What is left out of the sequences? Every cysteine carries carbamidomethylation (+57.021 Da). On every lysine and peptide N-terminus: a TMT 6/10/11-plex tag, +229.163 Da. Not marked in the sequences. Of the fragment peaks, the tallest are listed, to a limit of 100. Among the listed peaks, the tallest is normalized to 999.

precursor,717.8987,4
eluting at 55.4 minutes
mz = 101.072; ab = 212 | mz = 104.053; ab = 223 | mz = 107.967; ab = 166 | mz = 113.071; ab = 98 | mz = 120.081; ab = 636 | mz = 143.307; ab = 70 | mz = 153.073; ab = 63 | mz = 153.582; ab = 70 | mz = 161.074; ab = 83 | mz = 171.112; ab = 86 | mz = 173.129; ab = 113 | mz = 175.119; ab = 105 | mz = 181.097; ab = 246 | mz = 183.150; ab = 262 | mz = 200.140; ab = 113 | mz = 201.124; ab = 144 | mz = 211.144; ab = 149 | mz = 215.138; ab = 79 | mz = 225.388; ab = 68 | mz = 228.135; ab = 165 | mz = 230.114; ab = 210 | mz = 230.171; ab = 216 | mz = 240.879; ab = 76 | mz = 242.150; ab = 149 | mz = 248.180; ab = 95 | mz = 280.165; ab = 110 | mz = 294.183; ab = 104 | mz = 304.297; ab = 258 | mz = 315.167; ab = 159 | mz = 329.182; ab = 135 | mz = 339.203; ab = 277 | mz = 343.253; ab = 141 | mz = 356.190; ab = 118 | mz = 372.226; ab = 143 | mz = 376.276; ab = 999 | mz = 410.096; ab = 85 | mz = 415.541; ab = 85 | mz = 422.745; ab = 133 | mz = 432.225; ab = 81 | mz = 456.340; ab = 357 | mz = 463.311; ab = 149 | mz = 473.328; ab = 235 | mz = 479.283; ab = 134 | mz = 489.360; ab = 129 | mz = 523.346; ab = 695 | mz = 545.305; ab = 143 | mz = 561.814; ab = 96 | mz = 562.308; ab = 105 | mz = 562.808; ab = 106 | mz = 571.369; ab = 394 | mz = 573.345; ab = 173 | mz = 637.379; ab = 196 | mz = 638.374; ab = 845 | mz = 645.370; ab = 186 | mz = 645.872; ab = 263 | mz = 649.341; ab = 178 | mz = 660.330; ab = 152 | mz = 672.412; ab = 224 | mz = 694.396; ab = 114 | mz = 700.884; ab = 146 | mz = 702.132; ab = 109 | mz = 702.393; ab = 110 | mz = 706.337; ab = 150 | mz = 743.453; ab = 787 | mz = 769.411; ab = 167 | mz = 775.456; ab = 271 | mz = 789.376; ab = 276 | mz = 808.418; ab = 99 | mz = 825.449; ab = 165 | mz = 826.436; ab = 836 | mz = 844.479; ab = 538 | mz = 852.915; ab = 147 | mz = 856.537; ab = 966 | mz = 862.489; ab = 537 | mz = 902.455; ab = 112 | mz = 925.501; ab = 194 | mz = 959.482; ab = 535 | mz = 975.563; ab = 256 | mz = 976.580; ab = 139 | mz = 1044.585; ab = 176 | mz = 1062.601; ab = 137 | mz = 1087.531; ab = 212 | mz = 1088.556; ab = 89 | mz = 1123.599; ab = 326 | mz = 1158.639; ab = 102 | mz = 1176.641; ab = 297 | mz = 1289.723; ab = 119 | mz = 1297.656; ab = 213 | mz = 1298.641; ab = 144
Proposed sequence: LLDFGSLSNLQVTQPTVGMN[Deamidated]FK [99%]
Precursor error: +5.2 ppm
Intensity explained: 50%
Bond coverage: 16 of 21
Labelled peaks:
- 101.07: imm Q
- 104.05: imm M
- 120.08: imm F
- 173.13: internal-SL-CO
- 200.14: internal-NL-CO
- 201.12: internal-SL
- 228.14: internal-NL
- 230.11: internal-TQ
- 230.17: cleaved tag
- 242.15: internal-LQ
- 315.17: internal-LSN
- 329.18: internal-QVT
- 343.25: b1
- 376.28: y1
- 456.34: b2
- 523.35: y2
- 562.31: y8++
- 562.81: y8++ M+1
- 571.37: b3
- 638.37: y3
- 769.41: y4
- 775.46: b5
- 826.44: y5
- 844.48: b6-H2O
- 862.49: b6
- 925.50: y6
- 975.56: b7
- 1044.59: b8-H2O
- 1062.60: b8
- 1123.60: y8
- 1158.64: b9-H2O
- 1176.64: b9
- 1289.72: b10

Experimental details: The sample analysed here came from Rattus norvegicus. The sample: material: adenohypophysis; multiplexed conditions: negative control and GnRH (gonadorelin) treated. Protease used: trypsin. The instrument in this experiment was Q Exactive HF; ions were fragmented by HCD.